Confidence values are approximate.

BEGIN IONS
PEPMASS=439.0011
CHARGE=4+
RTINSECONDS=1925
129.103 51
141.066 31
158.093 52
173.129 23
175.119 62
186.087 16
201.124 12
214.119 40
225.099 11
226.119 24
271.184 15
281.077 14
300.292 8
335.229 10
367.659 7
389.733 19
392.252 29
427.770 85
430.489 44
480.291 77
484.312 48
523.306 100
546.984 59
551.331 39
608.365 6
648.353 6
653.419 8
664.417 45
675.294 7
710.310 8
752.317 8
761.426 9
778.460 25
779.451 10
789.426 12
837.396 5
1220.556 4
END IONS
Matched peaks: 175.119 y1 +R, 271.184 y4^2 +PLR, 335.229 y5^2 +K, 392.252 y6^2 +N, 427.770 y7^2 +A, 484.312 y8^2 +L, 480.291 y12^3, 523.306 y13^3 +E, 546.984 y14^3 +A, 186.087 b2 +NA, 653.419 y11-H2O^2, 158.093 a2, 173.129 internal LS-CO, 201.124 internal LS
Candidates, best first:
#1 NAEDRLSLANKPLRR: confident, 99%
Modifications: none | Backbone bonds with an ion: 9 of 14 | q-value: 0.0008 | Protein: Lysine-specific demethylase 2B (Kdm2b, Q6P1G2) | Organism: Mus musculus | Neutral mass: 1751.975 Da | Order taken from the database: D4-S7, P12-R14

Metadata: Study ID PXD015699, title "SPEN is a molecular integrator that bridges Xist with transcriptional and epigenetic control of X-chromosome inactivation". Organism: Mus musculus. Enzyme: trypsin. Note that the data were acquired on Q Exactive HF-X with HCD fragmentation.